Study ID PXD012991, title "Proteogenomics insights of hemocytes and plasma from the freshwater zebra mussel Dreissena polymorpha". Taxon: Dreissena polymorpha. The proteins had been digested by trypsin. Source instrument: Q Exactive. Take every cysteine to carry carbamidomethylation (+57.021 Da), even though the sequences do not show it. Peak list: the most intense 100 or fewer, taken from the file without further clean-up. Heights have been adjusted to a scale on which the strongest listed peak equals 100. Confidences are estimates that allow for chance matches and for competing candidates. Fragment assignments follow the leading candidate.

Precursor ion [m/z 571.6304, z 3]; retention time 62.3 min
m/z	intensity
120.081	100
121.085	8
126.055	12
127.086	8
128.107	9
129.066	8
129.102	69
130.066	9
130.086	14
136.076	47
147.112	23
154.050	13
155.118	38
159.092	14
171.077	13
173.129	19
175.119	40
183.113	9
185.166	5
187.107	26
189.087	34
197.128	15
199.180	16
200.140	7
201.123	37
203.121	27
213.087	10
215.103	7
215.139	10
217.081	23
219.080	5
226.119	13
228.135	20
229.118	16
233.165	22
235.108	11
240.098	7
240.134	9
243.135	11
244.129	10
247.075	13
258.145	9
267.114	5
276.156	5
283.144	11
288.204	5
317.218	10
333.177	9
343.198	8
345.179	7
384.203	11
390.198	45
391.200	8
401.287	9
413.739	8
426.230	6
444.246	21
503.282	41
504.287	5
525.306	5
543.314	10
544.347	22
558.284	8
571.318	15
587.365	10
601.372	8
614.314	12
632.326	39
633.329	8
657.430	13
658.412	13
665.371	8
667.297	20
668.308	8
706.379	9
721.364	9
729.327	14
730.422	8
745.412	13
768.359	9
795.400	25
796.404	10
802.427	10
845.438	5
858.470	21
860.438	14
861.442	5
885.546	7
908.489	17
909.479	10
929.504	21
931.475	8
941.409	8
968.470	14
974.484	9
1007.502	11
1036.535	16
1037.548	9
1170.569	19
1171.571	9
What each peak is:
147.112  y(1)
276.156  y(2)
333.177  y(3)
390.198  y(4)
503.282  y(5)
632.326  y(6)
745.412  y(7)
860.438  y(8)
1007.502  y(9)
1170.569  y(10)
201.123  b(2)
444.246  b(4)
543.314  b(5)
706.379  b(6)
968.470  b(8)
129.102  y(1)-H2O
130.086  y(1)-NH3
258.145  y(2)-H2O
130.066  y(2)-NH3(2+)
614.314  y(6)-H2O
183.113  b(2)-H2O
426.230  b(4)-H2O
525.306  b(5)-H2O
345.179  b(6)-NH3(2+)
173.129  a(2)
228.135  internal-IGG
343.198  internal-DKV
120.081  imm F
136.076  imm Y
121.085  imm F isotope
391.200  y(4) isotope
504.287  y(5) isotope
633.329  y(6) isotope
861.442  y(8) isotope
1171.571  y(10) isotope
Proposed peptide: VTDKVYFDIEIGGEK
Posterior probability: 0.99
Molecular formula: C78H121N17O26 | Precursor error: +1.5 ppm | Matched intensity: 45% | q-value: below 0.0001